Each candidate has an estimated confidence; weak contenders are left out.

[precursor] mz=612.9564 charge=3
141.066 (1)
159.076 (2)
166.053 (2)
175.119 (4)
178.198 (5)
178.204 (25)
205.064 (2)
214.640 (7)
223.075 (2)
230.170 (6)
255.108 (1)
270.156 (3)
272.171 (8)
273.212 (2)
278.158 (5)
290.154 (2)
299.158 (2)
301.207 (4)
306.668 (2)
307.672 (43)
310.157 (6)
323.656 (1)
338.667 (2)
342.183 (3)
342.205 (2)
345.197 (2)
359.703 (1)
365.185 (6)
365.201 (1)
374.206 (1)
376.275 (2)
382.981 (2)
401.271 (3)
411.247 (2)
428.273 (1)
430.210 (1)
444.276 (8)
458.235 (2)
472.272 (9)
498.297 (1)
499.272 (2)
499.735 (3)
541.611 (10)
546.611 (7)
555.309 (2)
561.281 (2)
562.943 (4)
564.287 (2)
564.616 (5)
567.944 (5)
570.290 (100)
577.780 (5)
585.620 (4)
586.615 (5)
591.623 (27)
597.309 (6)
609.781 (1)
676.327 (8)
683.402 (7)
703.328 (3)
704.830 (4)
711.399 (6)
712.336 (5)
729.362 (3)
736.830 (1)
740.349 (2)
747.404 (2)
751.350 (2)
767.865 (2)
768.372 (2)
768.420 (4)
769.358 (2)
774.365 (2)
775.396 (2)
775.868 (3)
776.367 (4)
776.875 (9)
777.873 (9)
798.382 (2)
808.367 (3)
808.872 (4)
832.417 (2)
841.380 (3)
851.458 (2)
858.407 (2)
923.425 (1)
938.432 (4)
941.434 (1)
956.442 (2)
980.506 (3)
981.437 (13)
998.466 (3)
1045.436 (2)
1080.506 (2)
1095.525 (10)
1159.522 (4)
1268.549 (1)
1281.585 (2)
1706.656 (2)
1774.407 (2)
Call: [+229.1629]-AGNM[+15.9949]GVGM[+15.9949]EDGERPR
Assignment confidence: 99%
Modifications: a TMT 6/10/11-plex tag on the N-terminus, oxidation on M4 and oxidation on M8
Bond coverage: 12 of 14
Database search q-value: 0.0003
From protein: Protein PRRC2A (Prrc2a, Q7TSC1)
Position in protein: 1222-1236
Fragment ions:
y1	175.119
y2	272.171
y3	428.273
y3++	214.640
y5++	307.672
y6	729.362
y6++	365.185
y7	858.407
y11++	609.781
b1	301.207
b3	472.272
b5	676.327
b6	775.396
b7	832.417
y3-NH3	411.247
y4-H2O++	270.156
y5-NH3	597.309
y5-NH3++	299.158
y6-NH3	712.336
y7-NH3	841.380
y9-CH4SO	998.466
y9-NH3	1045.436
y11-CH4SO++	577.780
b4-CH4SO	555.309
b6-CH4SO	711.399
b7-CH4SO	768.420
b10-CH4SO	1159.522
a1	273.212
a3	444.276
a6	747.404
parent-CH4SO+++	591.623
cleaved tag	230.170

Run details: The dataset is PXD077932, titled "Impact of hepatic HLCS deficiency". The biological material was derived from Mus musculus. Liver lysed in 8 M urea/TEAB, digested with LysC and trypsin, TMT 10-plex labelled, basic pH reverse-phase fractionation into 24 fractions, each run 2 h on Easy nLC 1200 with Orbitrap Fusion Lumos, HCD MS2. Recorded for this sample: run type: fraction series; material: liver; genotype: Hlcs floxed; time: 24 h fasted; tmt mix: eGFP-injected control and iCre-injected Hlcs liver knockout; fraction: 16. Digested with trypsin. Peptides were fragmented with HCD and the spectra were recorded on Orbitrap Fusion Lumos.